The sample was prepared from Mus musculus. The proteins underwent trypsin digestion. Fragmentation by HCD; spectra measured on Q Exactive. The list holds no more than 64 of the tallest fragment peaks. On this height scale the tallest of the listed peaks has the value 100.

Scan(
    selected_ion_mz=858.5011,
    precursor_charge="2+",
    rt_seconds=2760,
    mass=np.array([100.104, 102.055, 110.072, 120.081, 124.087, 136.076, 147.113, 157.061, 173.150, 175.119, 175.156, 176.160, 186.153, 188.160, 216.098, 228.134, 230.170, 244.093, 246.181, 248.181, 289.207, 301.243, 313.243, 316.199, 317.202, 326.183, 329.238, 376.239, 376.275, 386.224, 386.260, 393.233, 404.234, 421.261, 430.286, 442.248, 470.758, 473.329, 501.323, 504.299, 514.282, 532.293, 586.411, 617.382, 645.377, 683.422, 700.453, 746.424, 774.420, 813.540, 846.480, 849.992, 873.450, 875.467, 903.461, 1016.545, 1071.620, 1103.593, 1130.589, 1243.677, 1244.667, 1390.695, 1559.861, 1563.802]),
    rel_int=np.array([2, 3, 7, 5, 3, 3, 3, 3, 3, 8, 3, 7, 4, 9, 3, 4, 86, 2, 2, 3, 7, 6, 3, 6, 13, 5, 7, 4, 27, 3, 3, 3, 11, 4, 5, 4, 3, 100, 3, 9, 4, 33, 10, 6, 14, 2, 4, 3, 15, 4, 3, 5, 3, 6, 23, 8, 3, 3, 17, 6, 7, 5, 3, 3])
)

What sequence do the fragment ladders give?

The precursor is at m/z 858.5011, its charge is 2+, and its neutral mass is 1714.988 Da.

y ladder from the C-terminus, baseline water + proton = 19.018:
y1 376.275: +357.257 = K(+229.16)
y2 473.329: +97.054 = P
y3 586.411: +113.082 = L/I
y4 700.453: +114.042 = N
y5 813.540: +113.087 = L/I
y7 1071.620: +258.080 = maybe E + E
From the last y ion up to MH+: 644.37 = a stretch that the mass alone does not identify

b series, reading in from the N-terminus, initial value a proton (1.007):
b1 317.202: +316.195 = S with the terminal +229.16
b2 404.234: +87.032 = S
b3 532.293: +128.059 = Q
b4 645.377: +113.084 = L/I
b5 774.420: +129.043 = E
b6 903.461: +129.041 = E
b7 1016.545: +113.084 = L/I
b8 1130.589: +114.044 = N
b9 1243.677: +113.088 = L/I
The last b ion falls 454.31 short of MH+ minus water, which corresponds to a mass that would fit K(+229.16) + P

This spectrum was matched to (+229.16)-SSQIEELNLPK(+229.16), which has a computed mass of 1714.987 Da. The ladders do not distinguish L from I.

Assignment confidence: 99%
Assigned peaks: 376.28: y1 +K(+229.16), 473.33: y2 +P, 586.41: y3 +L, 700.45: y4 +N, 813.54: y5 +L, 1071.62: y7 +EE, 317.20: b1 +(+229.16)-S, 404.23: b2 +S, 532.29: b3 +Q, 645.38: b4 +I, 774.42: b5 +E, 903.46: b6 +E, 1016.55: b7 +L, 1130.59: b8 +N, 1243.68: b9 +L, 683.42: y4-NH3, 386.22: b2-H2O, 514.28: b3-H2O, 289.21: a1, 376.24: a2, 504.30: a3, 617.38: a4, 746.42: a5, 875.47: a6, 849.99: precursor-NH3 2+, 216.10: int. SQ, 228.13: int. LN, 102.06: immonium E, 230.17: intact tag